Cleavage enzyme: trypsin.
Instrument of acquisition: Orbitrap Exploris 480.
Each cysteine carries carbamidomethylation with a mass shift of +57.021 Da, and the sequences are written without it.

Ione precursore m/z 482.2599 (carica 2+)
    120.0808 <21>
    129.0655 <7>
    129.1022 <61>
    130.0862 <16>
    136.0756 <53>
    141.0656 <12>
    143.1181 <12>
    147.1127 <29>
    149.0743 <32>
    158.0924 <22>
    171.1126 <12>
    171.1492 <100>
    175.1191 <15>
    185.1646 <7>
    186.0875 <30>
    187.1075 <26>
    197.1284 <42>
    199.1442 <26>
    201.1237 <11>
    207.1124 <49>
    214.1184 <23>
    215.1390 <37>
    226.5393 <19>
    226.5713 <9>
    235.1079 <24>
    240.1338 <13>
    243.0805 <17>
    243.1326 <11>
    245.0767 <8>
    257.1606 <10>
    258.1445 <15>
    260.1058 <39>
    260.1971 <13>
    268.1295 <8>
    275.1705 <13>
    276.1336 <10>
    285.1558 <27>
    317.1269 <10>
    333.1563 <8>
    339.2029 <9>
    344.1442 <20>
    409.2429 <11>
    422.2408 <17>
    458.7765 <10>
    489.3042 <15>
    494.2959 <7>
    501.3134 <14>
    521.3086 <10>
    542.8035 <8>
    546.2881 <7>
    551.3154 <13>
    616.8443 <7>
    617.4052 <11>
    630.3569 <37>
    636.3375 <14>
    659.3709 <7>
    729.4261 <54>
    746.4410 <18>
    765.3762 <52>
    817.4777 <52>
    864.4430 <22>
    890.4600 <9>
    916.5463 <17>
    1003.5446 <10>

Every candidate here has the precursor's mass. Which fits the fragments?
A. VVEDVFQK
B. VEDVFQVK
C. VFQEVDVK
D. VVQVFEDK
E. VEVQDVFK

Option A, VVEDVFQK. Matched b and y ions stand at 8 for A, 4 for B, 2 for C, 4 for D and 3 for E.

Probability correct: 99%
Fragment ions: {"a2": 171.1492, "y1-18": 129.1022, "y6": 765.3762, "y1": 147.1127, "b2": 199.1442, "y7": 864.4430, "F immonium": 120.0808, "internal-VED": 344.1442, "y3": 422.2408, "y1-17": 130.0862, "y2-17": 258.1445, "y5": 636.3375, "y2": 275.1705, "y2-18": 257.1606, "y4": 521.3086}
Probable second peptide in the scan: ELVNAVAEKTQLK [z=3] - b2 243.1326, y2 260.1971, y4 489.3042, y6 746.4410, y7 817.4777, y8 916.5463